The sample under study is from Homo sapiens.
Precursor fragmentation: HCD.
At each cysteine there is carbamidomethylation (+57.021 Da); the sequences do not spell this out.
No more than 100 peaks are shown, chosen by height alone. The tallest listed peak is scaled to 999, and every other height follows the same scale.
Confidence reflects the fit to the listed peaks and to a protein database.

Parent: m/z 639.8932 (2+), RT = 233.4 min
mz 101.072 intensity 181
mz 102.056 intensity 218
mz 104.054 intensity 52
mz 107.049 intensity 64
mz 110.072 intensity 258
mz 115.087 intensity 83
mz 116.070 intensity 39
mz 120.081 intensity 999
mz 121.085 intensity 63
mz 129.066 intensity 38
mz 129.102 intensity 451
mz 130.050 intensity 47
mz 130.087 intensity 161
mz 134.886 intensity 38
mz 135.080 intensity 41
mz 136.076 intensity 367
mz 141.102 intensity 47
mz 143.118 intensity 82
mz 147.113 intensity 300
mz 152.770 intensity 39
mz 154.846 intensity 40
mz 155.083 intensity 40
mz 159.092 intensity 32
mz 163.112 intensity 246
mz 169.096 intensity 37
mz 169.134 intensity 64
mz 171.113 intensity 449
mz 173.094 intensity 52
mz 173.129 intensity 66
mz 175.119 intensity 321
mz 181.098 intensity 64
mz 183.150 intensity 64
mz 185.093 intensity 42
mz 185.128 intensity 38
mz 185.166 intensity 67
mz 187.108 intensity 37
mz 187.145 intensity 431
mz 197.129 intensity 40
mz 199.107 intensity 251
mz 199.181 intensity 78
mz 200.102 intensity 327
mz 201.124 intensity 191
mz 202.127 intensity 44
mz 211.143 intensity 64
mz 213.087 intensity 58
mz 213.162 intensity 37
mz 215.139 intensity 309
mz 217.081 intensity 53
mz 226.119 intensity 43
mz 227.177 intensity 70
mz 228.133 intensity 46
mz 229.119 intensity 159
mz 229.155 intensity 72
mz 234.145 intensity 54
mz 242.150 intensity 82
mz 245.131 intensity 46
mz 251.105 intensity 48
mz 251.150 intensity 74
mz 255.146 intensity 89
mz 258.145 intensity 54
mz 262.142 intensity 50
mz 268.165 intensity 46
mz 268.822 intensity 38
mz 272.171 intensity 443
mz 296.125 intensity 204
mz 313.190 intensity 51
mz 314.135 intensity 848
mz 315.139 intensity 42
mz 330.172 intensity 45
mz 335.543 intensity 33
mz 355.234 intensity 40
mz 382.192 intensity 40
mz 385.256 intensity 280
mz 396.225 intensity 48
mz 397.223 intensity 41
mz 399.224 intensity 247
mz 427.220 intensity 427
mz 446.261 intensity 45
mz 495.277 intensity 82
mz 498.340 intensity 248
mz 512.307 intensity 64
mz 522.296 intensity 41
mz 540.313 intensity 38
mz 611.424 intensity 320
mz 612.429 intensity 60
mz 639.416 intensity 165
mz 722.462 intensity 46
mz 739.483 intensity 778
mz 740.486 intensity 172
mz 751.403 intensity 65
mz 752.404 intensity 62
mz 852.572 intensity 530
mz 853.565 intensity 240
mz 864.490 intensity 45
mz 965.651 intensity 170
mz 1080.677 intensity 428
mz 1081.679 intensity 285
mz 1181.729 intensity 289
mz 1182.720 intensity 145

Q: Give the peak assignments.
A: 101.07: immonium Q | 171.11: a2 | 175.12: y1 | 181.10: b2-18 | 183.15: LP-28 internal | 199.11: b2 | 199.18: LL-28 internal | 201.12: DL-28 internal | 202.13: DL-28 internal iso1 | 211.14: LP internal | 217.08: TD internal | 227.18: LL internal | 229.12: DL internal | 242.15: LQ internal | 255.15: y2-17 | 272.17: y2 | 296.13: b3-18 | 314.14: b3 | 315.14: b3 iso1 | 355.23: LLQ internal | 385.26: y3 | 399.22: a4 | 427.22: b4 | 498.34: y4 | 522.30: b5-18 | 611.42: y5 | 612.43: y5 iso1 | 722.46: y6-17 | 739.48: y6 | 740.49: y6 iso1 | 852.57: y7 | 965.65: y8 | 1080.68: y9 | 1081.68: y9 iso1 | 1181.73: y10

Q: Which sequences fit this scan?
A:
1) PTDLLQLLLPR - almost certain

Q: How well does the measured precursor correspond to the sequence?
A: Expected m/z 639.8926; deviation +0.9 ppm.

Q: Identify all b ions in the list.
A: b2, b3 and b4.